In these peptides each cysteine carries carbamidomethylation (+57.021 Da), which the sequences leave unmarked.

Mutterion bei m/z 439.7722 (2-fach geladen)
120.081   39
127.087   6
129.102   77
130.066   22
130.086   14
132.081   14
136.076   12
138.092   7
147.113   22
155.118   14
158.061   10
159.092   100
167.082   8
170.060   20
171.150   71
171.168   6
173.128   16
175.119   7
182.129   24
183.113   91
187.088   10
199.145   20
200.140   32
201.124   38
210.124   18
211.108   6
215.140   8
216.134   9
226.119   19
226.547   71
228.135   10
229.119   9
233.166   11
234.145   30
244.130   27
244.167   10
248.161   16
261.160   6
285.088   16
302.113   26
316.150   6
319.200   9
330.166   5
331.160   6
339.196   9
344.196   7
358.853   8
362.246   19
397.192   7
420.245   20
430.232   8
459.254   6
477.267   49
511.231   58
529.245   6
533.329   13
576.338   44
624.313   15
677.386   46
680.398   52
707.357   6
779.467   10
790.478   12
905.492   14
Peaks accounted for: y1 +K (147.113), y2 +T (248.161), y3 +A (319.200), y4 +T (420.245), y5 +L (533.329), y6 +F (680.398), y7 +V (779.467), b2 +VV (199.145), y1-H2O (129.102), y1-NH3 (130.086), a2 (171.150), imm. F (120.081)
Candidate: VVFLTATK
ID confidence: almost certain, 99%
PTMs: none
Error: +2.9 ppm
Share of listed intensity explained: 26%
Cleavages seen: 7 of 7
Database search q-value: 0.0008
Protein match: P-loop-containing kinase (Ferpe_1470, H9UDE6)
Probable second peptide in the scan: QVWDLTVDKSK, 3+, precursor 440.24. Ions: b2 (228.135), y2 (234.145), y4 (477.267), b4 (529.245), y5 (576.338), y6 (677.386), y8 (905.492)

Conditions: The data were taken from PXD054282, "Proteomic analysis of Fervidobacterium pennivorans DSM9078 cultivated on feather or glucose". Sample origin: Fervidobacterium pennivorans DSM 9078. Sample details: strain: DSM 9078; genome: CP003260. The protease used was trypsin. The spectra were recorded on Orbitrap Exploris 480.